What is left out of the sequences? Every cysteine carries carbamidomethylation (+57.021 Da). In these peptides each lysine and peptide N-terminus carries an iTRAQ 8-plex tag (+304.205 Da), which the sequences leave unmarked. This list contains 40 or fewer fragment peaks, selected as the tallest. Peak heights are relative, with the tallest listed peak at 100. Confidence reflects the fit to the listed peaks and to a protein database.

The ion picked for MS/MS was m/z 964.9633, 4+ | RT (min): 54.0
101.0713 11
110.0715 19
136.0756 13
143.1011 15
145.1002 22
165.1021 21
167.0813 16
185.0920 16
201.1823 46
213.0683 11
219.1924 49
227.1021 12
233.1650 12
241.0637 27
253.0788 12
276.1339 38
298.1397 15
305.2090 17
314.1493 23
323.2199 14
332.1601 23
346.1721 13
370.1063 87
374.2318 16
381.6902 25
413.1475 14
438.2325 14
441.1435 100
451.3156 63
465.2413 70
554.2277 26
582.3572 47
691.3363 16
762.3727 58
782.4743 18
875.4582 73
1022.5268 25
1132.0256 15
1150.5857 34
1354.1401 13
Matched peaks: y1 = 451.3156, y2 = 582.3572, y4 = 782.4743, y17^2+ = 1132.0256, y21^2+ = 1354.1401, b1 = 465.2413, b3 = 691.3363, b4 = 762.3727, b5 = 875.4582, b6 = 1022.5268, b7 = 1150.5857, int(PS-H2O) = 167.0813, int(PS) = 185.0920, int(PE) = 227.1021, int(FQ) = 276.1339, int(PEA) = 298.1397, int(PSF-H2O) = 314.1493, int(PSF) = 332.1601, imm. Q = 101.0713, imm. H = 110.0715, imm. Y = 136.0756
First choice: CPEALFQPSFLGMESCGIHETTYN[+0.9840]SIMK
Estimated confidence: medium, 75%
Precursor neutral mass: 3855.824 Da

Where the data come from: The sample material stems from Penaeus vannamei. Enzyme: trypsin. MS used: Q Exactive HF.